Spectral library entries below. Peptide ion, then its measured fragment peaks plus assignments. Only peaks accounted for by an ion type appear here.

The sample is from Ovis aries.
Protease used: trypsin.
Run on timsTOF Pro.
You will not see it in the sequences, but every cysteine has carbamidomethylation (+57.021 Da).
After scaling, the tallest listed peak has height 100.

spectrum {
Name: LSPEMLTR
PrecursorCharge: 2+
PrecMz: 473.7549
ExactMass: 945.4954
# ProductMz	intensity	label
227.103	7	int. PE
346.180	2	int. MLT
372.226	5	y3-NH3
373.697	41	y6++
389.253	10	y3
417.210	3	y7++
520.291	83	y4
572.280	3	int. PEMLT
632.311	3	y5-NH3
649.334	100	y5
746.390	63	y6
833.420	3	y7
}
How sure: 0.99

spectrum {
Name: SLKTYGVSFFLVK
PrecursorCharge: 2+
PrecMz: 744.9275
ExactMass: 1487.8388
# ProductMz	intensity	label
311.208	20	b3-H2O
329.221	12	b3
412.258	15	b4-H2O
430.274	20	b4
506.332	16	y4
507.297	25	int. FFLV
556.789	25	b10-H2O++
593.328	19	b5
635.871	54	y11-H2O++
644.865	100	y11++
701.421	42	y12++
735.934	34	prec-H2O++
896.527	60	y8
965.506	14	b9-H2O
1059.606	24	y9
1142.623	29	y10-H2O
1160.641	56	y10
1225.656	12	b11-H2O
1271.709	15	y11-NH3
1288.725	41	y11
}
How sure: 0.99

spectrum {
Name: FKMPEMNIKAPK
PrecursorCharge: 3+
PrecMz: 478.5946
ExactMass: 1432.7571
# ProductMz	intensity	label
226.157	9	y2-H2O
315.209	8	y3
356.229	5	int. NIK
407.210	13	b3
425.290	5	y4-H2O
443.306	7	y4
456.749	7	y8-H2O++
465.756	6	y8++
472.188	25	int. PEMN
505.277	6	y9-H2O++
505.773	13	y9-NH3++
514.288	100	y9++
556.383	23	y5
670.426	12	y6
713.365	12	int. PEMNIK
784.446	9	y7-NH3
801.473	21	y7
930.511	15	y8
1027.553	14	y9
}
How sure: 0.99

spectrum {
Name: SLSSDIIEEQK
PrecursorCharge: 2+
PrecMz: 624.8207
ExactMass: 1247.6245
# ProductMz	intensity	label
386.204	86	y3-H2O
404.212	50	y3
533.252	100	y4
615.819	21	prec-H2O++
646.341	35	y5
845.420	54	b8
874.451	21	y7
961.482	22	y8
1048.517	44	y9
}
How sure: 0.99